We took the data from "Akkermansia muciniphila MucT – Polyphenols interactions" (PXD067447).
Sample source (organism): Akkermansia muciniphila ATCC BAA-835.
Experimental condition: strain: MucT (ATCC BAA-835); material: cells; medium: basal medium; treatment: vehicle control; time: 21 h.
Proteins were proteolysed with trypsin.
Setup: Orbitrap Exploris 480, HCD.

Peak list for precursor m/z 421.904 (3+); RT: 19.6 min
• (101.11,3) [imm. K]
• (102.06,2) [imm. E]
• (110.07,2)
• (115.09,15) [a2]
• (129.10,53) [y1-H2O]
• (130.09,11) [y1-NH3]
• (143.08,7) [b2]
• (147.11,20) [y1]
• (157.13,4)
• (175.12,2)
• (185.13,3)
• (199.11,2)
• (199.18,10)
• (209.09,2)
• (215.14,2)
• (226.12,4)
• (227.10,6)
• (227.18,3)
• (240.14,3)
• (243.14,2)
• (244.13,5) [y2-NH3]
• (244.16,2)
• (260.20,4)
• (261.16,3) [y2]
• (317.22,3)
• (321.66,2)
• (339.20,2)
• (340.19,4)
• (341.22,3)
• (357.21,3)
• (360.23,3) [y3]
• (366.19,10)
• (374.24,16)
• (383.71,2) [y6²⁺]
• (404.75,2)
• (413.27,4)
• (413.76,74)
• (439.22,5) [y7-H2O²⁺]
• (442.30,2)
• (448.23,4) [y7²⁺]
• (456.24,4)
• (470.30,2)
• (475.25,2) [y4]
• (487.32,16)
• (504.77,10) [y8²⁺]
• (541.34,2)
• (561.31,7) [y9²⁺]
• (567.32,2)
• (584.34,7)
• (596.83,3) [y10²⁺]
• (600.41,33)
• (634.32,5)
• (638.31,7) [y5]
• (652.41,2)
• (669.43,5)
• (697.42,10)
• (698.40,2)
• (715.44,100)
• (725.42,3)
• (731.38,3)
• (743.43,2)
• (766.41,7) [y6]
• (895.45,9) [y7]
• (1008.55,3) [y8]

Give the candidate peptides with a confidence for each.
1) AALLEKYDVNK | very high
Another precursor seems to contribute: KDLLGGLK [z=2] - y2 260.20, y3 317.22, b3 357.21, y4 374.24, b4 470.30, y5 487.32, b6 584.34, y6 600.41, b7 697.42, y7 715.44